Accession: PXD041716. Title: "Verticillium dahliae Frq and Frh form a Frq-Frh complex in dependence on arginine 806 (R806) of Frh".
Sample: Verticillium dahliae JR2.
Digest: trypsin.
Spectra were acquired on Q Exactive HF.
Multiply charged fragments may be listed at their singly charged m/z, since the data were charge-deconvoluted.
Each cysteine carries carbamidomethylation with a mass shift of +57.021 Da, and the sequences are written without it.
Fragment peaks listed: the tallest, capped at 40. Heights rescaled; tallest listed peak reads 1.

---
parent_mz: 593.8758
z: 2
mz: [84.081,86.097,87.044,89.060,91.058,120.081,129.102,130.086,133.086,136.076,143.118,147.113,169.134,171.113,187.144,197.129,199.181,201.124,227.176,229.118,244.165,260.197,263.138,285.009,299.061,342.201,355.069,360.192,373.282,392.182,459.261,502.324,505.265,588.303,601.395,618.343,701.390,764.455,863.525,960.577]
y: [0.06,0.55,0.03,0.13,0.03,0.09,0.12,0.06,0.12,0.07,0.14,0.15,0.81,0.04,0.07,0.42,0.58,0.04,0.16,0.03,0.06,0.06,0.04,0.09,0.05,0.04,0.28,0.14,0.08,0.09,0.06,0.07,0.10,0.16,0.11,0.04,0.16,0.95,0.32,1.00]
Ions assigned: 147.113: y1 +K, 260.197: y2 +L, 373.282: y3 +L, 502.324: y4 +E, 601.395: y5 +V, 764.455: y6 +Y, 863.525: y7 +V, 960.577: y8 +P, 227.176: b2 +LL, 129.102: y1-H2O, 130.086: y1-NH3, 199.181: a2, 169.134: int(PV-CO), 197.129: int(PV), 201.124: int(VE-CO), 229.118: int(VE), 263.138: int(VY), 342.201: int(VEL), 360.192: int(PVY), 392.182: int(YVE), 459.261: int(PVYV), 505.265: int(YVEL), 588.303: int(PVYVE), 701.390: int(PVYVEL), 84.081: imm(K-NH3), 86.097: imm(L/I), 136.076: imm(Y)
Possible sequences:
* LLPVYVELLK - 99%
Mods: none
Calculated mass: 1185.7373 Da
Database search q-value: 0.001
Protein's organism: Verticillium dahliae
Precursor neutral mass: 1185.737 Da
Residues whose order the peaks leave open: none